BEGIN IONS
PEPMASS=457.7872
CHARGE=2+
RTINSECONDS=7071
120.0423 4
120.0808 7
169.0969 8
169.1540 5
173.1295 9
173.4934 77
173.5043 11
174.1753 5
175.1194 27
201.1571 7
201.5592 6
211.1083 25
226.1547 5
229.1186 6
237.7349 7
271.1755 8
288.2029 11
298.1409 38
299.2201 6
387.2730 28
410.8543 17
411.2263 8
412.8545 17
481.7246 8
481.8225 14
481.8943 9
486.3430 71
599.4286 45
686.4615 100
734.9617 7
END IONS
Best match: (+42.01)-SVSLVVIR - very high
Modified residues: acetylation on the N-terminus; Elemental formula: C41H75N11O12; Calculated mass: 913.5597 Da; Explained intensity: 61%; Bonds covered: 6 of 7; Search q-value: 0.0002; Species: Homo sapiens; Order taken from the database: S1-V2
Fragment annotation: y(1) (175.1194); b(2)-H2O (211.1083); b(2) (229.1186); y(2)-NH3 (271.1755); y(2) (288.2029); b(3)-H2O (298.1409); y(3) (387.2730); b(4)-H2O (411.2263); y(4) (486.3430); y(5) (599.4286); y(6) (686.4615)

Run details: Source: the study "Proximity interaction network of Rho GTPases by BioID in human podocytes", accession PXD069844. Organism of origin: Homo sapiens. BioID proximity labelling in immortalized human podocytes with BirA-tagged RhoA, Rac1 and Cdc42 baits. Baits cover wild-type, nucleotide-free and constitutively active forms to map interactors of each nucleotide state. The sample: material: immortalized podocytes, streptavidin pulldown; treatment: BioID bait Rac1; genotype: nucleotide-free mutant. Digestion protease: trypsin. Measured on Orbitrap Fusion.